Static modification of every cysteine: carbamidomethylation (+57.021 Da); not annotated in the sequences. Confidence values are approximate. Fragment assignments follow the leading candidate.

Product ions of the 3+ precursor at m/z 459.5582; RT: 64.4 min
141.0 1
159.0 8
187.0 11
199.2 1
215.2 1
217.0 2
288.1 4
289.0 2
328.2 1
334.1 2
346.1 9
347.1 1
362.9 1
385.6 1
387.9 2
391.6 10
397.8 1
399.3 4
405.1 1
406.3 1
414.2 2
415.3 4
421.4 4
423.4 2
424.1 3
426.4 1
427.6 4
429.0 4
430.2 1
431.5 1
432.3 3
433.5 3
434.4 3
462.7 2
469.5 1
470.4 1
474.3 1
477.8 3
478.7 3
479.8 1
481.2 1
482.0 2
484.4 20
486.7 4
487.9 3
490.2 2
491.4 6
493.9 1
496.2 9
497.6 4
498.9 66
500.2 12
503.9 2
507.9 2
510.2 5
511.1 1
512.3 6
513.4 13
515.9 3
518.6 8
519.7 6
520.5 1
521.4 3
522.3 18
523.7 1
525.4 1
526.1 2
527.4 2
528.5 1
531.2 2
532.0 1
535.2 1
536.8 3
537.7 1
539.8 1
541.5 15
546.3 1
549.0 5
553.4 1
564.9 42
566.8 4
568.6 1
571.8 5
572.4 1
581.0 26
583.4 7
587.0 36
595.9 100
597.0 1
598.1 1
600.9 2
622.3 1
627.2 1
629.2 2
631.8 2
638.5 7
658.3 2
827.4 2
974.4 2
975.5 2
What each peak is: 159.0 is a2, 187.0 is b2, 217.0 is y2, 334.1 is b3, 391.6 is y10-H2O+++, 486.7 is y8++, 498.9 is b9++, 500.2 is b5-H2O, 513.4 is y9-H2O++, 522.3 is y9++, 581.0 is b10++, 587.0 is y10-H2O++, 595.9 is y10++
Candidate: DAFALHERGYPT - 0.99
Modified residues: none | Formula: C62H89N17O19 | Calculated monoisotopic mass: 1375.6521 Da | Error: +0.5 ppm | Explained intensity: 51% | Bonds covered: 5 of 11 | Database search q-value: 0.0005 | Source protein: Glutamate synthase [NADH] (glt1, Q9C102) | Location: 841-852 | Order not shown by the fragments: D1-A2, L5-G9, P11-T12

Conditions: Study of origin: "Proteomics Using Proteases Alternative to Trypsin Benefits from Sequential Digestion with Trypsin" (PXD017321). Taxonomy: Schizosaccharomyces pombe OY26. Sample conditions: strain: oy26; material: whole cell lysate; extract: in-gel digest with AspN. The digesting enzyme was Asp-N. Fragmentation: CID; instrument: LTQ Orbitrap Elite. Fragment m/z values are accurate only to about 0.5.